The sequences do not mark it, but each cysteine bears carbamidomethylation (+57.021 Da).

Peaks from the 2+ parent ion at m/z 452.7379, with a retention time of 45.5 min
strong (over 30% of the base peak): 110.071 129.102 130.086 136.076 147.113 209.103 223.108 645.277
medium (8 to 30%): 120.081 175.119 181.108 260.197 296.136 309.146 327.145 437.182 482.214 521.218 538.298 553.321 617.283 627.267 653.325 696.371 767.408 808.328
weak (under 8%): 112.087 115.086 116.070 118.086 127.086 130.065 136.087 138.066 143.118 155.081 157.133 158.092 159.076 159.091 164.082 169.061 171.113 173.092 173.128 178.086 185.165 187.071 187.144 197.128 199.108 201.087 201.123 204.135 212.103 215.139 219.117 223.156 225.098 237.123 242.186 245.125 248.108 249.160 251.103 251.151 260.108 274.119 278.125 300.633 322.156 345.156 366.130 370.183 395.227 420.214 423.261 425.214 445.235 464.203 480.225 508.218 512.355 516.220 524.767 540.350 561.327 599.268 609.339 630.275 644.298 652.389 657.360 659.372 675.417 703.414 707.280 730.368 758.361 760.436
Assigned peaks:
147.113,y1
260.197,y2
423.261,y3
609.339,y4
696.371,y5
767.408,y6
209.103,b2
296.136,b3
482.214,b4
645.277,b5
758.361,b6
129.102,y1-H2O
130.086,y1-NH3
242.186,y2-H2O
278.125,b3-H2O
464.203,b4-H2O
627.267,b5-H2O
181.108,a2
617.283,a5
730.368,a6
159.076,internal-AS
274.119,internal-SW
327.145,internal-ASW-H2O
345.156,internal-ASW
437.182,internal-SWY
508.218,internal-ASWY
110.071,immonium H
136.076,immonium Y
159.091,immonium W
Proposed peptide: HASWYIK
Match confidence: very high, 99%
PTMs: none
Chemical formula: C44H61N11O10
Theoretical neutral mass: 903.4603 Da
Precursor error: +1.1 ppm
Matched intensity: 61%
Bonds covered: 6 of 6
Source protein: tRNA-dihydrouridine synthase (dusB, A0A857DF11)
Location: 283-289
Taxon: Dehalobacter restrictus
Precursor neutral mass: 903.461 Da

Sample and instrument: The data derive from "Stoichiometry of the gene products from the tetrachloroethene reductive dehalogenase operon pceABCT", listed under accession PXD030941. In terms of species, the sample is from Dehalobacter restrictus. Proteolysis was carried out with trypsin. How were the spectra acquired? On Orbitrap Exploris 480, using HCD.